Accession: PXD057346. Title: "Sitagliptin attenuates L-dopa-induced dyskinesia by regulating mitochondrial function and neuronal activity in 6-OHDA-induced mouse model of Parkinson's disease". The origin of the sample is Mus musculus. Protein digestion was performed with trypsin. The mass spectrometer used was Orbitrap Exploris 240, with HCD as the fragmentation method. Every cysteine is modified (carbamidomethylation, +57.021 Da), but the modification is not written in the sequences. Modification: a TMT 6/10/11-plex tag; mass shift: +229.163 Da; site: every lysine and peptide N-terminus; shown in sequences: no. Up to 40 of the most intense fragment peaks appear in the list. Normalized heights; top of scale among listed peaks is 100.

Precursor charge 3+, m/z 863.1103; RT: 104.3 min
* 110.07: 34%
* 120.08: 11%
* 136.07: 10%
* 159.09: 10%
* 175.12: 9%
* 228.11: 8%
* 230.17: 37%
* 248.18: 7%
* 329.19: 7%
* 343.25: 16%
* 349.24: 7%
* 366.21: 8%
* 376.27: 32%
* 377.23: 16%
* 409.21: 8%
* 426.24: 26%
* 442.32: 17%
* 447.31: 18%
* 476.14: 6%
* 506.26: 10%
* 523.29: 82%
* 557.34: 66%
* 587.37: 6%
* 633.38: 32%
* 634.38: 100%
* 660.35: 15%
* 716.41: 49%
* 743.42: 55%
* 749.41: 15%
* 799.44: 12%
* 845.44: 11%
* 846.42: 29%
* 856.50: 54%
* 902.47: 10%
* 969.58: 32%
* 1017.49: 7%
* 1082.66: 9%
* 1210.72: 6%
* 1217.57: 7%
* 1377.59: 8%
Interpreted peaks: immonium H = 110.07; immonium W = 159.09; y1 = 175.12; intact tag = 230.17; y3 = 329.19; b1 = 343.25; y4-17 = 409.21; y4 = 426.24; b2 = 442.32; int(CAED) = 476.14; y5-17 = 506.26; y5 = 523.29; b3 = 557.34; y6 = 660.35; b4 = 743.42; b5 = 856.50; y8 = 902.47; b6 = 969.58; y9 = 1017.49; b7 = 1082.66; b8 = 1210.72; y11 = 1217.57; y12 = 1377.59
Best candidate: LVDWIILQCAEDIEHPPPGR (confidence 0.99)
Modified residues: only the fixed ones
Formula: C114[13C]4H184N29[15N]O33S
Mass error: -14.5 ppm
Share of listed intensity explained: 59%
Cleavages seen: 16 of 19
Residues whose order the peaks leave open: A10-E11, I13-E14, P18-G19